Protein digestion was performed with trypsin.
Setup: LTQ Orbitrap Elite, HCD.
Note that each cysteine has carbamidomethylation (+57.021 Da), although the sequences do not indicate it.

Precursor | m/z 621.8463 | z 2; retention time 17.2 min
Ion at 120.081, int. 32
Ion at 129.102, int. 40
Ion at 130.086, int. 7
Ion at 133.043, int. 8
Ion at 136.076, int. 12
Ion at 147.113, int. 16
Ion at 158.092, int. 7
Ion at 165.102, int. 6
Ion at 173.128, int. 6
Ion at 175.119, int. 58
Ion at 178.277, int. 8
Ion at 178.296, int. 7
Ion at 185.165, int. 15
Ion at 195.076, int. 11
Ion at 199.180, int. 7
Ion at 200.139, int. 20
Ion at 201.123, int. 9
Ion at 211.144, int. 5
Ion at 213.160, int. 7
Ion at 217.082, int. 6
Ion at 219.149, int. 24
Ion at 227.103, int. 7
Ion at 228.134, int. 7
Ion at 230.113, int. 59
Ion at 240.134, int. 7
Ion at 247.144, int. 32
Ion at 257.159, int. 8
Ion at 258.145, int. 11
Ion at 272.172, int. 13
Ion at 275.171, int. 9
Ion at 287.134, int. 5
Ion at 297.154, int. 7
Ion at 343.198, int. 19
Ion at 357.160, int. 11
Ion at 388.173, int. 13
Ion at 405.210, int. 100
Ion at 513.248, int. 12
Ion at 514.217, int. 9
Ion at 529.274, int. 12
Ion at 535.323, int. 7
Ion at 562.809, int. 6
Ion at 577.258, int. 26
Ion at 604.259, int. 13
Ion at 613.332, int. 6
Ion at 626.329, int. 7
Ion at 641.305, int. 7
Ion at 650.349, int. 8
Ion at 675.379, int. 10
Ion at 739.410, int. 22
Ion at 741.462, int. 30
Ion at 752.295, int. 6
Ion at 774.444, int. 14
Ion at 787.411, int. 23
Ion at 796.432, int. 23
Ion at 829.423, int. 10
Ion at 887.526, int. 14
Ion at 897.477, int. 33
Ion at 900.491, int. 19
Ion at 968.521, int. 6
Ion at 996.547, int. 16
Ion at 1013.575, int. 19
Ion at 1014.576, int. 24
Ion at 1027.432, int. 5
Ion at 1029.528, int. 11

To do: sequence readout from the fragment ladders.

The precursor at m/z 621.8463, charge 2+, has a neutral mass of 1241.678 Da.

For the y series, read from the C-terminus and start from water plus a proton (19.018):
y1 147.113: +128.095 = K
y2 275.171: +128.058 = Q
y4 535.323: +260.152 = possibly F + L/I (order not shown)
y5 650.349: +115.026 = D
y6 787.411: +137.062 = H
y7 900.491: +113.080 = L/I
y8 1013.575: +113.084 = L/I
Gap from the last y ion to MH+: 229.11 = possibly Q + T (order not shown)

Start at 1.007 (a proton) and follow the b series from the N-terminus:
b2 230.113: +229.106 = possibly Q + T (order not shown)
b3 343.198: +113.085 = L/I
b(n) 968.521: +625.323 = unidentified residues
Going from the last b ion to the whole peptide (MH+ minus water): 256.15 = possibly K + Q (order not shown)

Reading, N- to C-terminus: (229.106 Da)LLHD(260.152 Da)QK (unresolved stretches are given as masses). Read L as L or I.

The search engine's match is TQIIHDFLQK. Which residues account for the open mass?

229.106 = TQ (calculated 229.106)
260.152 = FL (calculated 260.152)
Total: 1241.677 Da calculated, 1241.678 Da from the precursor.

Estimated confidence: 0.99
Explained peaks: 120.08 = Imm-F | 129.10 = y1-H2O | 130.09 = y1-NH3 | 147.11 = y1 | 230.11 = b2 | 257.16 = y2-H2O | 258.15 = y2-NH3 | 275.17 = y2 | 343.20 = b3 | 513.25 = int. IHDF | 535.32 = y4 | 562.81 = y9-NH3^2 | 613.33 = prec-NH3^2 | 650.35 = y5 | 787.41 = y6 | 900.49 = y7 | 968.52 = b8 | 996.55 = y8-NH3 | 1013.58 = y8 | 1014.58 = y8 iso1